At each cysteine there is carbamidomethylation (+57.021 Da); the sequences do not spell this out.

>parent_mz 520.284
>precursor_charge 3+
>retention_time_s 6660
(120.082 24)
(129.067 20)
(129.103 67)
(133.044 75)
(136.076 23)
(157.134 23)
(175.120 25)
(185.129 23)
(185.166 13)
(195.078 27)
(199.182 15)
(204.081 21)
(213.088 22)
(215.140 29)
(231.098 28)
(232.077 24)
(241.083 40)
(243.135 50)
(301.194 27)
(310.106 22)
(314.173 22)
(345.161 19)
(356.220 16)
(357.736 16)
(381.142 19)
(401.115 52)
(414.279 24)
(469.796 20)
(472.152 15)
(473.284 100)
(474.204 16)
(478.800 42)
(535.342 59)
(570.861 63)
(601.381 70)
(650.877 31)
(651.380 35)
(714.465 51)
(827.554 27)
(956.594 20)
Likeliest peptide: EECALEIIKGGALR, probability 99%
Molecular formula: C66H115N19O22S
Theoretical neutral mass: 1557.8185 Da
Share of listed intensity explained: 82%
Precursor neutral mass: 1557.830 Da
Order not fixed by the main ion series: G10-L13
Assigned peaks:
| m/z | ion |
|---|---|
| 129.067 | int GA |
| 133.044 | imm. C(cam) |
| 157.134 | int AL-CO |
| 175.120 | y1 |
| 185.129 | int AL |
| 204.081 | int CA-CO |
| 215.140 | int LE-CO |
| 231.098 | a2 |
| 232.077 | int CA |
| 241.083 | b2-H2O |
| 243.135 | int LE |
| 301.194 | y6 2+ |
| 314.173 | int ALE |
| 345.161 | int CAL |
| 356.220 | int LEI |
| 357.736 | y7 2+ |
| 401.115 | b3-H2O |
| 414.279 | y8 2+ |
| 469.796 | y9-H2O 2+ |
| 472.152 | b4-H2O |
| 473.284 | y5 |
| 474.204 | int ECAL |
| 478.800 | y9 2+ |
| 535.342 | y10 2+ |
| 570.861 | y11 2+ |
| 601.381 | y6 |
| 650.877 | y12 2+ |
| 651.380 | y12 2+ M+1 |
| 714.465 | y7 |
| 827.554 | y8 |
| 956.594 | y9 |

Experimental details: Sampled organism(s): Homo sapiens. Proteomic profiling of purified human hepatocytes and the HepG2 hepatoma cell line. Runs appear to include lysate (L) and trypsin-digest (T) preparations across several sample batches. Sample details: method: Q Exactive, LC-MS/MS. Proteins were cut into peptides with trypsin. The fragments were produced by HCD.